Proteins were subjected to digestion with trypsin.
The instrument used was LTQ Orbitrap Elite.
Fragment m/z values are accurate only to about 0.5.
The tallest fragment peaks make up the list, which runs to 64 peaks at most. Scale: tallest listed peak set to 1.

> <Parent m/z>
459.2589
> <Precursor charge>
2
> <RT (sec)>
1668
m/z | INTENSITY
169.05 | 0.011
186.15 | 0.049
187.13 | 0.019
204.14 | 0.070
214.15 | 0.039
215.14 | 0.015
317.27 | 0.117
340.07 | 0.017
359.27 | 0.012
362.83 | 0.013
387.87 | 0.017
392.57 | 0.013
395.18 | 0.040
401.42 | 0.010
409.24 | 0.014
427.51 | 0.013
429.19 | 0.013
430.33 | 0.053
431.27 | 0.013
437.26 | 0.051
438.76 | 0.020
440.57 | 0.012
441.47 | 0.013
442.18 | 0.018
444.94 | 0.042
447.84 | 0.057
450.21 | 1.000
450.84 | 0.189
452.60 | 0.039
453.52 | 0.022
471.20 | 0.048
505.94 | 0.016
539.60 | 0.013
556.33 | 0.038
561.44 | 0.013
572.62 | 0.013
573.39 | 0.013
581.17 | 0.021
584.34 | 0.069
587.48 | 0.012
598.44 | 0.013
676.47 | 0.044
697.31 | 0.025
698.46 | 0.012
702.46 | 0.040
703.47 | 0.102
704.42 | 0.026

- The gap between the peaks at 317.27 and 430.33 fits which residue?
  The peaks are 113.06 apart, matching leucine or isoleucine (L/I) with residue mass 113.08.

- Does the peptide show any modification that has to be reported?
  No, none to report.

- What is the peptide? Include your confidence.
  QLDMIIGK
Chance of being right: 0.99

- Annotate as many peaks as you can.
  y2-H2O (186.15), y2 (204.14), a2 (214.15), y3 (317.27), y4 (430.33), y4 M+1 (431.27), p-H2O++ (450.21), b4-NH3 (471.20), b5-NH3 (584.34), y6 (676.47), b6-NH3 (697.31), b6-NH3 M+1 (698.46)

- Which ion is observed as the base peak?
  At m/z 450.21: p-H2O++, corresponding to the whole peptide after loss of water.

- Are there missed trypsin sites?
  There are none.

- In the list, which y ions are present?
  y2, y3, y4 and y6.